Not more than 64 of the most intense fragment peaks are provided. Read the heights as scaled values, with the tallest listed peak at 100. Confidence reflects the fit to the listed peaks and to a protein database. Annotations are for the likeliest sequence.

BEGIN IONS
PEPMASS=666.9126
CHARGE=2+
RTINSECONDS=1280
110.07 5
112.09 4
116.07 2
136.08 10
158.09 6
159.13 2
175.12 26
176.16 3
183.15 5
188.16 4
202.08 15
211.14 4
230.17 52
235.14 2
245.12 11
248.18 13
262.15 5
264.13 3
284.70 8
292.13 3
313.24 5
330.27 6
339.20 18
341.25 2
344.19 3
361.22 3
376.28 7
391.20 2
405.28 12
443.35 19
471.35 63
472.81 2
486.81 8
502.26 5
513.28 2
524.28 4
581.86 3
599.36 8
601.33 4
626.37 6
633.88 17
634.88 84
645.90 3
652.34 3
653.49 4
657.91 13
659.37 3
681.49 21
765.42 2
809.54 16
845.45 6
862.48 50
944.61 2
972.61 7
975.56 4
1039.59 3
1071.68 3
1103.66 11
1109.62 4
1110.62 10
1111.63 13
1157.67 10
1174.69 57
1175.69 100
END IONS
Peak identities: imm. R-NH3 = 112.09, imm. Y = 136.08, y1-NH3 = 158.09, y1 = 175.12, cleaved tag = 230.17, y2-NH3 = 245.12, y2 = 262.15, a1 = 330.27, internal-PIQ = 339.20, b4 2+ = 341.25, y3-NH3 = 344.19, y3 = 361.22, internal-QYV = 391.20, b5 2+ = 405.28, a2 = 443.35, b2 = 471.35, b6 2+ = 486.81, internal-PIQY = 502.26, y4 = 524.28, internal-PIQYV = 601.33, y5 = 652.34, a4 = 653.49, prec-H2O 2+ = 657.91, b4 = 681.49, y6 = 765.42, b5 = 809.54, y7-NH3 = 845.45, y7 = 862.48, a6 = 944.61, b6 = 972.61, y8 = 975.56, b7 = 1071.68
Putative IDs:
* K[TMT6plex]IPIQYVSR (more likely than not, 80%)
* [TMT6plex]-KIPIQYVSR (less likely, 20%)
Too few site-determining ions to place the modification firmly.
Neutral mass: 1331.811 Da

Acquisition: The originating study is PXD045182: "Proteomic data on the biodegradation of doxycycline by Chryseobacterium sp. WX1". Taxon: Chryseobacterium sp. P567. Recorded for this sample: strain: WX1; material: cells; time: 24 h; medium: doxycycline degradation medium. Protease: trypsin. Fragmentation was carried out by HCD, with Orbitrap Exploris 480 as the instrument.